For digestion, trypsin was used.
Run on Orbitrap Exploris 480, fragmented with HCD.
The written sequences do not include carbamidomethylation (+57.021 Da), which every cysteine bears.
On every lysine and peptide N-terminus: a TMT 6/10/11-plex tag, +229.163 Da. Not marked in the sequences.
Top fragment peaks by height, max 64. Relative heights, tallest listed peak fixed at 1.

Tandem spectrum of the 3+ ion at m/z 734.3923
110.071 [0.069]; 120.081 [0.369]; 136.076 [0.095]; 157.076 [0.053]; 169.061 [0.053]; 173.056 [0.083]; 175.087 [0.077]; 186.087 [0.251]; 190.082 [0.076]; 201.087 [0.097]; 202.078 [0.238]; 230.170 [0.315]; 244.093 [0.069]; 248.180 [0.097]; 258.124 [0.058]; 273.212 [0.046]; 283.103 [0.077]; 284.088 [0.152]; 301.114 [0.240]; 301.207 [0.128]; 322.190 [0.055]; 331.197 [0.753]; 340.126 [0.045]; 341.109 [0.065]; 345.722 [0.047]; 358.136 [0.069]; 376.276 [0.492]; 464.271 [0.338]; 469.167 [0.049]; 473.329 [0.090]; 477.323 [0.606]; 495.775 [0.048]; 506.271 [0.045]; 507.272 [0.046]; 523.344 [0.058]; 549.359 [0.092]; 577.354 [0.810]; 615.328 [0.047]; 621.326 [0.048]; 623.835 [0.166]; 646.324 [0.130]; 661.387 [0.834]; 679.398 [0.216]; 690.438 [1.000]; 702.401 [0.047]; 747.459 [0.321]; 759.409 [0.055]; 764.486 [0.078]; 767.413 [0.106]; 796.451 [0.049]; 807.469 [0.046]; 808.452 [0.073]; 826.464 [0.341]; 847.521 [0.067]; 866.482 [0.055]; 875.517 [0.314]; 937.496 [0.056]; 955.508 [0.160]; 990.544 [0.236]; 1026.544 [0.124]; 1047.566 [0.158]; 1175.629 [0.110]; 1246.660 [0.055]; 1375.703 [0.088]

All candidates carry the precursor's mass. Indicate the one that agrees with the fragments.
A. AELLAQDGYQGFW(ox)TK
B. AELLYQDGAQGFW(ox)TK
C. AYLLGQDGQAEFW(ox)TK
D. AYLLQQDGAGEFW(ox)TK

Which one? C, AYLLGQDGQAEFW(ox)TK. Totals of matched b and y ions: 7 for A, 7 for B, 17 for C and 11 for D.

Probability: 90%
Fragment annotation: 120.081 Imm-F; 136.076 Imm-Y; 173.056 int DG; 186.087 int GQ; 201.087 int AE; 230.170 tag ion; 244.093 int QD; 273.212 a1; 301.114 int GQD; 301.207 b1; 331.197 y3-18(2+); 358.136 int GQDG; 376.276 y1; 464.271 b2; 477.323 y2; 549.359 a3; 577.354 b3; 661.387 y3-18; 679.398 y3; 690.438 b4; 747.459 b5; 808.452 y4-18; 826.464 y4; 847.521 a6; 875.517 b6; 937.496 y5-18; 955.508 y5; 990.544 b7; 1026.544 y6; 1047.566 b8; 1175.629 b9; 1246.660 b10; 1375.703 b11